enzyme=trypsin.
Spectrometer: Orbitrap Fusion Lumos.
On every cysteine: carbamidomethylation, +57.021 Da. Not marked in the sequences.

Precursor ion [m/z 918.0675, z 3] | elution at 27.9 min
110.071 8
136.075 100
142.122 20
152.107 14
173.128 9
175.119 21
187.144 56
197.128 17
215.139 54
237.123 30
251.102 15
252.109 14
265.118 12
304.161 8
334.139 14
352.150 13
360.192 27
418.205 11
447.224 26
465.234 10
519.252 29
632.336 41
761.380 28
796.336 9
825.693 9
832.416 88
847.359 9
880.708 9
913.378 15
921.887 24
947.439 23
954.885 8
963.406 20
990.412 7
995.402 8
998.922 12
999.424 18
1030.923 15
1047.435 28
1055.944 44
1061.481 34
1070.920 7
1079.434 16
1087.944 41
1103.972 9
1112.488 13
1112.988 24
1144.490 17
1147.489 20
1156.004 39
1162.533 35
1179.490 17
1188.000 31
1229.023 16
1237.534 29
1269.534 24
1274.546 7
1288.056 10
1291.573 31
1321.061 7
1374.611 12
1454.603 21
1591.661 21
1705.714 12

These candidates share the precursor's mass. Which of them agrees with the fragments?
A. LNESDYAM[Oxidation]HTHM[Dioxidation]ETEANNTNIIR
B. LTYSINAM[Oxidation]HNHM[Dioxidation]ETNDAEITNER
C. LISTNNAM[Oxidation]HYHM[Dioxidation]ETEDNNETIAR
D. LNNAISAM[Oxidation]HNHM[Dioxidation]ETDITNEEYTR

Option B, LTYSINAM[Oxidation]HNHM[Dioxidation]ETNDAEITNER. The matched b and y ions number 2 for A, 24 for B, 7 for C and 1 for D.

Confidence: high, 90%
Identified fragments: {"110.071": "imm H", "136.075": "imm Y", "175.119": "y1", "187.144": "a2", "197.128": "b2-H2O", "215.139": "b2", "237.123": "TY-CO internal", "251.102": "YS internal", "252.109": "HN internal", "265.118": "TY internal", "304.161": "y2", "334.139": "TYS-H2O internal", "352.150": "TYS internal", "360.192": "b3-H2O", "418.205": "y3", "447.224": "b4-H2O", "465.234": "b4", "519.252": "y4", "632.336": "y5", "761.380": "y6", "796.336": "y13^2+", "832.416": "y7", "913.378": "y15-NH3^2+", "921.887": "y15^2+", "947.439": "y8", "963.406": "y16-CH4SO^2+", "995.402": "y16^2+", "998.922": "y17-CH4SO^2+", "999.424": "y17-CH4SO^2+ iso1", "1030.923": "y17^2+", "1055.944": "y18-CH4SO^2+", "1061.481": "y9", "1079.434": "y18-NH3^2+", "1087.944": "y18^2+", "1112.488": "y19-CH4SO^2+", "1112.988": "y19-CH4SO^2+ iso1", "1144.490": "y19^2+", "1156.004": "y20-CH4SO^2+", "1162.533": "y10", "1179.490": "y20-NH3^2+", "1188.000": "y20^2+", "1237.534": "y21-CH4SO^2+", "1269.534": "y21^2+", "1274.546": "y11-NH3", "1291.573": "y11", "1454.603": "y12", "1591.661": "y13", "1705.714": "y14"}